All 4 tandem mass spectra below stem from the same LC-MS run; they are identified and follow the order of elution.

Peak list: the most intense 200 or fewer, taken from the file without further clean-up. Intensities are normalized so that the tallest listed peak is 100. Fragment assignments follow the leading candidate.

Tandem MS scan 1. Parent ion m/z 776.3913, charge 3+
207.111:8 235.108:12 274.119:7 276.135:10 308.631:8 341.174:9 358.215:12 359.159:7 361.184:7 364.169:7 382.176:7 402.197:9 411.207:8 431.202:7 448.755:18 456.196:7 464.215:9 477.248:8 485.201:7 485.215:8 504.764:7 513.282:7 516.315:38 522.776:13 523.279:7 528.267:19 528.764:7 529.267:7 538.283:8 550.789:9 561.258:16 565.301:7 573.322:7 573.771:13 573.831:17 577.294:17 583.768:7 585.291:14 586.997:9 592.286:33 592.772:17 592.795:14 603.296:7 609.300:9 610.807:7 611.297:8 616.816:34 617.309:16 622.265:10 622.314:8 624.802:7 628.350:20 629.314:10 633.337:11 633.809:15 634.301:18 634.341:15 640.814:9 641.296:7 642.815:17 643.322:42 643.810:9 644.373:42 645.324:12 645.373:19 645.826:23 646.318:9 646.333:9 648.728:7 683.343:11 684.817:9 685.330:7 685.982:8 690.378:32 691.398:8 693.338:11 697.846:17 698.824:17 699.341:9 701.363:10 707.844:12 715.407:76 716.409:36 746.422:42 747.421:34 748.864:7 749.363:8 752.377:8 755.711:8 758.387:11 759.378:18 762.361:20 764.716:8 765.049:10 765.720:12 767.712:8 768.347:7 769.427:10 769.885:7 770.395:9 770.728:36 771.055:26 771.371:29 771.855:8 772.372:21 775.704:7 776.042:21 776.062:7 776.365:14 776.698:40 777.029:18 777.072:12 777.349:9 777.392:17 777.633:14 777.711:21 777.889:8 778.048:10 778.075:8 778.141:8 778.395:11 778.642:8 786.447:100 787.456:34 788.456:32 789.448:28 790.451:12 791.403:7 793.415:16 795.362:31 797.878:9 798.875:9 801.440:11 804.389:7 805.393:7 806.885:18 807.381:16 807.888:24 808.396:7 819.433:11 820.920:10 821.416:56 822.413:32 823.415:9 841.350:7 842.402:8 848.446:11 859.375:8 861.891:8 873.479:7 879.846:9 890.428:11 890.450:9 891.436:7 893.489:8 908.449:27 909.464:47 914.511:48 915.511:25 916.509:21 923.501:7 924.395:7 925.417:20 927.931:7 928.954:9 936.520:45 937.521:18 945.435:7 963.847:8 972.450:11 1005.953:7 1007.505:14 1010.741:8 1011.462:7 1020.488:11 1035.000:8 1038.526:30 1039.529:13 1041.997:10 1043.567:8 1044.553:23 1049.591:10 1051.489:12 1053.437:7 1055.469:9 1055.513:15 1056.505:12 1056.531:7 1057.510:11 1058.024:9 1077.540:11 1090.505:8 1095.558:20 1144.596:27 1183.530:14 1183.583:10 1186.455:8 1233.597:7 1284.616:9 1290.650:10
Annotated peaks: int. SF at 235.11, int. FQ at 276.14, y6++ at 358.22, int. QTE at 359.16, b6++ at 411.21, y8-H2O++ at 448.76, int. SFQT at 464.22, y9-H2O++ at 513.28, y4 at 516.32, b8++ at 528.27, b8++ isotope at 528.76, b8++ 2nd isotope at 529.27, b4 at 561.26, b9++ at 592.29, b10-H2O++ at 633.81, b10-NH3++ at 634.30, b10++ at 642.82, y5 at 644.37, y5 isotope at 645.37, b11-NH3++ at 698.82, y12-H2O++ at 701.36, y6 at 715.41, y6 isotope at 716.41, b12-H2O++ at 762.36, y7-NH3 at 769.43, precursor-H2O+++ at 770.40, precursor-NH3+++ at 770.73, b12++ at 771.37, y7 at 786.45, y7 isotope at 787.46, y7 2nd isotope at 788.46, a6 at 793.42, b13-H2O++ at 797.88, b6-NH3 at 804.39, b6-NH3 isotope at 805.39, b13++ at 806.89, b13++ isotope at 807.38, b13++ 2nd isotope at 807.89, b13++ 3rd isotope at 808.40, b6 at 821.42, b6 isotope at 822.41, b6 2nd isotope at 823.42, b14++ at 842.40, b7-H2O at 890.43, b7-H2O isotope at 891.44, b7 at 908.45, y8 at 914.51, y8 isotope at 915.51, y8 2nd isotope at 916.51, b17++ at 1020.49, b8 at 1055.51, y10 at 1144.60, b9 at 1183.58, b10 at 1284.62
First choice: RPFC[Carbamidomethyl]FISFQTEQAAQEVLR
Confidence in the match: firm, 99%
Modifications: carbamidomethylation on C4; Elemental formula: C104H159N29O30S; Monoisotopic mass: 2326.1528 Da; Matched intensity: 39%; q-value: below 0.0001; Order not shown by the fragments: R1-C4, F5-I6, E16-V17, L18-R19
Likely also present: YRAELLYEGPQDDEAFLGIK, 3+, precursor 776.39. Ions: b5 at 633.34, b6 at 746.42, y9 at 1007.51, b8 at 1038.53

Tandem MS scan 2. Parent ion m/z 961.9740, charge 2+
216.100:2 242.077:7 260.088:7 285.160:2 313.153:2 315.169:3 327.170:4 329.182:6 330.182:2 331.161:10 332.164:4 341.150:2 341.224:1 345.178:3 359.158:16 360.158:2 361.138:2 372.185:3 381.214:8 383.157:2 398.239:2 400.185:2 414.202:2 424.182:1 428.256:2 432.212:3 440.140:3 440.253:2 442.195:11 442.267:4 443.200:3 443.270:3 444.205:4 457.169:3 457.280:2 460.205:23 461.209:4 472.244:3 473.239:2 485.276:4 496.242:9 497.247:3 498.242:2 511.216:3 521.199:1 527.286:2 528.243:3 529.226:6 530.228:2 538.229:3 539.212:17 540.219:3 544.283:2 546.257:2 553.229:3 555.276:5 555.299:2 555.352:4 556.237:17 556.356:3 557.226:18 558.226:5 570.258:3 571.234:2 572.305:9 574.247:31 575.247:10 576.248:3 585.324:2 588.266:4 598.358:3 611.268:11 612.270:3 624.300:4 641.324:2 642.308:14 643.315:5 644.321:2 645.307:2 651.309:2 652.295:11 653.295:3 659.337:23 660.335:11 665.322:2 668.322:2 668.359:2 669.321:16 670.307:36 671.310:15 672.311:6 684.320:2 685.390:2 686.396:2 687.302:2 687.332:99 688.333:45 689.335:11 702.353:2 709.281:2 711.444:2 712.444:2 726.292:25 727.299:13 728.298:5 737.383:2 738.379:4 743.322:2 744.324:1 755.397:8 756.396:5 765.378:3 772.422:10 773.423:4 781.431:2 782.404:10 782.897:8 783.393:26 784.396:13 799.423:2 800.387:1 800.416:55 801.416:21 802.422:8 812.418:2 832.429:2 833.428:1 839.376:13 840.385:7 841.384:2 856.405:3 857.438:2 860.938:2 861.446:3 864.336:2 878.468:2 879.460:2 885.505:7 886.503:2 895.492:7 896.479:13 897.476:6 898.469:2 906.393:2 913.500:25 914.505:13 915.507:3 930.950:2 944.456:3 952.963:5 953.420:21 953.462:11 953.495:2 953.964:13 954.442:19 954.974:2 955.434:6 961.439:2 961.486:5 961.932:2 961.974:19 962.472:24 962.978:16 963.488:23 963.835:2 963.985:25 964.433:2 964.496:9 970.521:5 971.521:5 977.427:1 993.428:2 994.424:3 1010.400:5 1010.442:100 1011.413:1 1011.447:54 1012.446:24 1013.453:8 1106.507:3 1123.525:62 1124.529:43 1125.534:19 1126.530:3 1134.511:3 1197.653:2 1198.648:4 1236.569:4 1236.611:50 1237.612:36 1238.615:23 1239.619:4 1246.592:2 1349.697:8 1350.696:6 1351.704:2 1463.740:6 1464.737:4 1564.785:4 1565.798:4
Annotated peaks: int. TN at 216.10, b3-H2O at 242.08, b3 at 260.09, int. VTN at 315.17, int. TNI at 329.18, int. TNI isotope at 330.18, a4 at 331.16, a4 isotope at 332.16, b4-H2O at 341.15, int. SGVT at 345.18, b4 at 359.16, b4 isotope at 360.16, y3 at 381.21, int. IIGN at 398.24, int. GNID at 400.19, a5 at 432.21, b5-H2O at 442.20, int. TNII at 442.27, b5-H2O isotope at 443.20, b5 at 460.21, b5 isotope at 461.21, y4 at 496.24, y4 isotope at 497.25, a6 at 546.26, b6-H2O at 556.24, b6-NH3 at 557.23, b6-NH3 isotope at 558.23, b6 at 574.25, b6 isotope at 575.25, b6 2nd isotope at 576.25, y5 at 611.27, y5 isotope at 612.27, a7 at 659.34, a7 isotope at 660.34, b7-H2O at 669.32, b7-NH3 at 670.31, b7-NH3 isotope at 671.31, b7-NH3 2nd isotope at 672.31, b7 at 687.33, b7 isotope at 688.33, b7 2nd isotope at 689.34, y6 at 726.29, y6 isotope at 727.30, y6 2nd isotope at 728.30, a8 at 772.42, a8 isotope at 773.42, b8-H2O at 782.40, b8-NH3 at 783.39, b8-NH3 isotope at 784.40, b8 at 800.42, b8 isotope at 801.42, b8 2nd isotope at 802.42, y15++ at 832.43, y7 at 839.38, y7 isotope at 840.39, y7 2nd isotope at 841.38, y16++ at 860.94, y16++ isotope at 861.45, a9 at 885.51, a9 isotope at 886.50, b9-H2O at 895.49, b9-NH3 at 896.48, b9-NH3 isotope at 897.48, b9 at 913.50, b9 isotope at 914.51, b9 2nd isotope at 915.51, precursor-H2O++ at 952.96, y8 at 953.42, precursor-NH3++ at 953.46, b10-NH3 at 953.50, precursor-NH3++ isotope at 953.96, precursor++ at 961.97, precursor++ isotope at 962.47, precursor++ 2nd isotope at 962.98, precursor++ 3rd isotope at 963.49, b10 at 970.52, b10 isotope at 971.52, y9 at 1010.44, y9 isotope at 1011.45, y9 2nd isotope at 1012.45, y9 3rd isotope at 1013.45, y10-NH3 at 1106.51, y10 at 1123.53, y10 isotope at 1124.53, y10 2nd isotope at 1125.53, y10 3rd isotope at 1126.53, b12 at 1197.65, b12 isotope at 1198.65, y11 at 1236.61, y11 isotope at 1237.61, y11 2nd isotope at 1238.62, y11 3rd isotope at 1239.62, y12 at 1349.70, y12 isotope at 1350.70, y12 2nd isotope at 1351.70, y13 at 1463.74, y13 isotope at 1464.74, y14 at 1564.79, y14 isotope at 1565.80
First choice: DSGVTNIIIGNIDDDYAK
Confidence in the match: firm, 99%
Modifications: none; Elemental formula: C82H131N21O32; Monoisotopic mass: 1921.9269 Da; Matched intensity: 80%; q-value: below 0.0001; Source protein: Acetohydroxy-acid reductoisomerase (ilv3, A0A4V6MB81); Order not shown by the fragments: D1-S2, Y16-K18

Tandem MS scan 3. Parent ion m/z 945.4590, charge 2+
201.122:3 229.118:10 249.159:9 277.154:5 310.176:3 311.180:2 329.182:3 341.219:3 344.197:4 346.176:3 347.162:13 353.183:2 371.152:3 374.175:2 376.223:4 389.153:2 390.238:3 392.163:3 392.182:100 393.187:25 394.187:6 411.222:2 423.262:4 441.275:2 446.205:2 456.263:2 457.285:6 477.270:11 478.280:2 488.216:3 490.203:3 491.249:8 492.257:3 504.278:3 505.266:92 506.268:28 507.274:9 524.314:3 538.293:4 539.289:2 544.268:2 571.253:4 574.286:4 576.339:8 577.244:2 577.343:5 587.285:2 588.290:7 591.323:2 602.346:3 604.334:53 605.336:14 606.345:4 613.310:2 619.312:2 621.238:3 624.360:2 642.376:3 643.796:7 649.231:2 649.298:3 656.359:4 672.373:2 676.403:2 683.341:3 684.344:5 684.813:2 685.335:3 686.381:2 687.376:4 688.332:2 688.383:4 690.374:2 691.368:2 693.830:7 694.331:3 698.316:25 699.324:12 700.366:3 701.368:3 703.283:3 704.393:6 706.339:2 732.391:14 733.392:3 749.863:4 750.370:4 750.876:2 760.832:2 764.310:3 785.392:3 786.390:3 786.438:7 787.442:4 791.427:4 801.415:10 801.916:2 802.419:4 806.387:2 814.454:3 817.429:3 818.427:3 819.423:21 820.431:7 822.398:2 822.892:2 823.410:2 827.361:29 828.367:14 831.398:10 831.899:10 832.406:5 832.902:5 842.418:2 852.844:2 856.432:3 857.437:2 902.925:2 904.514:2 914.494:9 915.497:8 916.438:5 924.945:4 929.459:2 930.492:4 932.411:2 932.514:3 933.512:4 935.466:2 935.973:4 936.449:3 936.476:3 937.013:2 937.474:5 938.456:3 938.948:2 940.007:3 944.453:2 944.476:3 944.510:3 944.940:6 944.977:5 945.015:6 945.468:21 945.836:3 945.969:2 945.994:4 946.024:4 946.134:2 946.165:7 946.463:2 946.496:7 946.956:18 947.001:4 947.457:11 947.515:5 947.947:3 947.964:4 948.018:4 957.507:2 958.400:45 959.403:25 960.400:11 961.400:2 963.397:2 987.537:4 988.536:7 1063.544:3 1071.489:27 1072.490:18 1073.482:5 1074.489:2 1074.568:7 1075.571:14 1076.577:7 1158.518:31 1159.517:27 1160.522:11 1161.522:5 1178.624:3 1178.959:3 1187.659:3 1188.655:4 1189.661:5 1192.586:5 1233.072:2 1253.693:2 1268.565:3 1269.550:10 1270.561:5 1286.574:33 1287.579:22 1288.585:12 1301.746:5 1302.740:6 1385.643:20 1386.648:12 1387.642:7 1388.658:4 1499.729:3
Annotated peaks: a2 at 201.12, b2 at 229.12, int. IY-CO at 249.16, int. IY at 277.15, y2 at 310.18, int. QSL at 329.18, int. IVQ at 341.22, b3-H2O at 374.18, int. YIV at 376.22, int. IYI at 390.24, b3 at 392.18, b3 isotope at 393.19, b3 2nd isotope at 394.19, y3 at 423.26, a4 at 477.27, b4 at 505.27, b4 isotope at 506.27, b4 2nd isotope at 507.27, y4 at 538.29, y9-NH3++ at 571.25, a5 at 576.34, a5 isotope at 577.34, b5 at 604.33, b5 isotope at 605.34, b5 2nd isotope at 606.35, y10++ at 643.80, y11-NH3++ at 684.81, y5 at 698.32, y5 isotope at 699.32, a6 at 704.39, b6 at 732.39, b6 isotope at 733.39, y12++ at 749.86, y12++ isotope at 750.37, y12++ 2nd isotope at 750.88, a7 at 791.43, b7-H2O at 801.42, b7-H2O isotope at 802.42, b7 at 819.42, b7 isotope at 820.43, y13-H2O++ at 822.40, y13-H2O++ isotope at 822.89, y6 at 827.36, y6 isotope at 828.37, y13++ at 831.40, y13++ isotope at 831.90, y13++ 2nd isotope at 832.41, y13++ 3rd isotope at 832.90, a8 at 904.51, b8-H2O at 914.49, b8-H2O isotope at 915.50, b8 at 932.51, precursor-H2O++ at 936.45, y7 at 958.40, y7 isotope at 959.40, y7 2nd isotope at 960.40, y7 3rd isotope at 961.40, b9 at 1063.54, y8 at 1071.49, y8 isotope at 1072.49, y9 at 1158.52, y9 isotope at 1159.52, y9 2nd isotope at 1160.52, y9 3rd isotope at 1161.52, b10 at 1192.59, y10-H2O at 1268.57, y10-NH3 at 1269.55, y10-NH3 isotope at 1270.56, y10 at 1286.57, y10 isotope at 1287.58, y10 2nd isotope at 1288.59, y11 at 1385.64, y11 isotope at 1386.65, y11 2nd isotope at 1387.64
First choice: DIYIVQSLMEC[Carbamidomethyl]DLYK
Confidence in the match: firm, 99%
Modifications: carbamidomethylation on C11; Elemental formula: C84H132N18O27S2; Monoisotopic mass: 1888.8951 Da; Matched intensity: 67%; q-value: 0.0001; Order not shown by the fragments: D1-I2, Y14-K15

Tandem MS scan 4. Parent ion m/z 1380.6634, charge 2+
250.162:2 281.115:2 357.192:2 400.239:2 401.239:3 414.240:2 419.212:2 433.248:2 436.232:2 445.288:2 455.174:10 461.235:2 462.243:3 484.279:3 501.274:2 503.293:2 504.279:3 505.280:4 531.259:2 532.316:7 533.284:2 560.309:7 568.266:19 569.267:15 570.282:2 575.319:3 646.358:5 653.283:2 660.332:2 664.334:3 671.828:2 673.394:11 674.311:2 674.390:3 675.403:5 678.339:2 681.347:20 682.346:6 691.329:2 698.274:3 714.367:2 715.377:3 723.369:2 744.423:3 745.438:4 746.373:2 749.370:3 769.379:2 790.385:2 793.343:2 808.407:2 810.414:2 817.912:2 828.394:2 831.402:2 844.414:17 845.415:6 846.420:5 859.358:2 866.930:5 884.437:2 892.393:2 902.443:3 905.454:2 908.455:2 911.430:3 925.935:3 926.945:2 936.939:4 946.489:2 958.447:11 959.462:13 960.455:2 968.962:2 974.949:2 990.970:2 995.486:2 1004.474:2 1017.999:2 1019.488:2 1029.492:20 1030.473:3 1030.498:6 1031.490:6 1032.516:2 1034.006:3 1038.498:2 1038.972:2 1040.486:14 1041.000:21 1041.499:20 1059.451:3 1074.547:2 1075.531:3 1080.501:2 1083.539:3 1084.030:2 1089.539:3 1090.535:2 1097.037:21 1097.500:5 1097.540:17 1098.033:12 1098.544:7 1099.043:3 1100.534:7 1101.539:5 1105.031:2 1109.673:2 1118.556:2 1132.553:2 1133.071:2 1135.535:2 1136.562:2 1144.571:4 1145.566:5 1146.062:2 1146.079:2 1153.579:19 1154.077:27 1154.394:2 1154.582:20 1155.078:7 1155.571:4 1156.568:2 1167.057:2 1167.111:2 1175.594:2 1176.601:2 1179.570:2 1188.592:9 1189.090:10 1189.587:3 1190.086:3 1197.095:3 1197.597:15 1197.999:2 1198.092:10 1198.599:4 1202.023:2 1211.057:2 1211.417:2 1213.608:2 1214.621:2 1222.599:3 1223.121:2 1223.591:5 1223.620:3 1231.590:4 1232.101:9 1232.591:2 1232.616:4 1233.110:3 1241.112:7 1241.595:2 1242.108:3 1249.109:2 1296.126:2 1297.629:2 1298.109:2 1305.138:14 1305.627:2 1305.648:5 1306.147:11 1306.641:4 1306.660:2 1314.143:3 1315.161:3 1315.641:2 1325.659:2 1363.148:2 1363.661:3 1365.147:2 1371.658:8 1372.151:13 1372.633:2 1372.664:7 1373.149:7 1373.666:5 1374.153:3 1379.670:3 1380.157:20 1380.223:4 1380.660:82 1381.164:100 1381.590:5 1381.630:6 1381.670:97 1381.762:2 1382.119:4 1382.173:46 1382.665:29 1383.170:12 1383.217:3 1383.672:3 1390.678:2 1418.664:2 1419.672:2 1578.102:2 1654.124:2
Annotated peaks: y2 at 281.12, int. LLSS at 401.24, y4 at 455.17, int. NYLL at 504.28, a5 at 532.32, b5 at 560.31, y5 at 568.27, b6 at 673.39, y6 at 681.35, y6 isotope at 682.35, b7 at 744.42, y7 at 844.41, y7 isotope at 845.42, y7 2nd isotope at 846.42, y8 at 958.45, b9 at 1019.49, y9 at 1029.49, y9 isotope at 1030.50, b18-H2O++ at 1031.49, b18++ at 1040.49, b19++ at 1097.04, b19++ isotope at 1097.54, b19++ 2nd isotope at 1098.03, b19++ 3rd isotope at 1098.54, y10 at 1100.53, y10 isotope at 1101.54, b20-H2O++ at 1144.57, b20++ at 1153.58, b20++ isotope at 1154.08, b20++ 2nd isotope at 1154.58, b20++ 3rd isotope at 1155.08, b10 at 1175.59, b10 isotope at 1176.60, b21-NH3++ at 1188.59, b21-NH3++ isotope at 1189.09, b21-NH3++ 2nd isotope at 1189.59, b21-NH3++ 3rd isotope at 1190.09, b21++ at 1197.10, y11 at 1213.61, y11 isotope at 1214.62, b22-H2O++ at 1231.59, b22-NH3++ at 1232.10, b23-H2O++ at 1305.14, b23-H2O++ isotope at 1305.65, b23-H2O++ 2nd isotope at 1306.15, b23-H2O++ 3rd isotope at 1306.64, b23-H2O++ 3rd isotope at 1306.66, b23++ at 1314.14, precursor-H2O++ at 1371.66, precursor-H2O++ isotope at 1372.15, precursor-H2O++ 2nd isotope at 1372.66, precursor++ at 1380.66, precursor++ isotope at 1381.16, precursor++ 2nd isotope at 1381.67, precursor++ 3rd isotope at 1382.17, a12 at 1390.68, b12 at 1418.66, b12 isotope at 1419.67
First choice: VIEAFLAC[Carbamidomethyl]DRNEELAANYLLSSFD
Confidence in the match: firm, 99%
Modifications: carbamidomethylation on C8; Elemental formula: C122H186N30O41S; Monoisotopic mass: 2759.3112 Da; Matched intensity: 61%; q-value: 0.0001; Order not shown by the fragments: V1-F5, C8-D9, N11-E12

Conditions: organism=Adineta vaga. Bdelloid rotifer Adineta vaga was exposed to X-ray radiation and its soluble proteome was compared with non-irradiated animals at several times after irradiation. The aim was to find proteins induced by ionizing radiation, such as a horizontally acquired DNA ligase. Conditions of this sample: material: whole animal soluble protein extract. The proteins underwent trypsin digestion. The data come from timsTOF Pro.